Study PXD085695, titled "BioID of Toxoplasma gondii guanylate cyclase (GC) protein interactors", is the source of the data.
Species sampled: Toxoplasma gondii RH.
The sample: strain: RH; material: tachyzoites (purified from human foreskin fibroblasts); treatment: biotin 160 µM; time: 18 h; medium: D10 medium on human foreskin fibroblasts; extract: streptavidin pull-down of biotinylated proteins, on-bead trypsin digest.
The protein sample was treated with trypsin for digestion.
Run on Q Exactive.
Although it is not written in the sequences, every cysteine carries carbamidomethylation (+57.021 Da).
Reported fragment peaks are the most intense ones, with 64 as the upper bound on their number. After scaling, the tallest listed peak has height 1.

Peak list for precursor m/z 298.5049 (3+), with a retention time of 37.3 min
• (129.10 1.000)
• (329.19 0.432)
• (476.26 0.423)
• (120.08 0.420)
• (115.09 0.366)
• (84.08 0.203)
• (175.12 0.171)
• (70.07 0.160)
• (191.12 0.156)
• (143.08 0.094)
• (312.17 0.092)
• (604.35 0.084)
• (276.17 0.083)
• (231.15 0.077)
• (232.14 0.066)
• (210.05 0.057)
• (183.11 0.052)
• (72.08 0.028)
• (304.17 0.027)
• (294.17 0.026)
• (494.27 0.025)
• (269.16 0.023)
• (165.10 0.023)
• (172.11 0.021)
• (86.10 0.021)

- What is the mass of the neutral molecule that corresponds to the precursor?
  Multiplying (m/z − 1.00728) by 3 gives a neutral mass of 892.493 Da.

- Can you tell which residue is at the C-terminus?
  It is arginine (R).

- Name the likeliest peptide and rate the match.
  AAFKFPGR, confident, 99%

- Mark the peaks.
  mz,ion
70.07,Imm-P
84.08,Imm-K-NH3
115.09,a2
120.08,Imm-F
143.08,b2
165.10,y3 2+
175.12,y1
232.14,y2
276.17,internal-FK
294.17,y5-NH3 2+
312.17,y3-NH3
329.19,y3
476.26,y4
494.27,internal-AFKF
604.35,y5

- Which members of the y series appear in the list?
  y1, y2, y3, y4 and y5.

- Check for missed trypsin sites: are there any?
  Yes; the enzyme missed 1, after K4.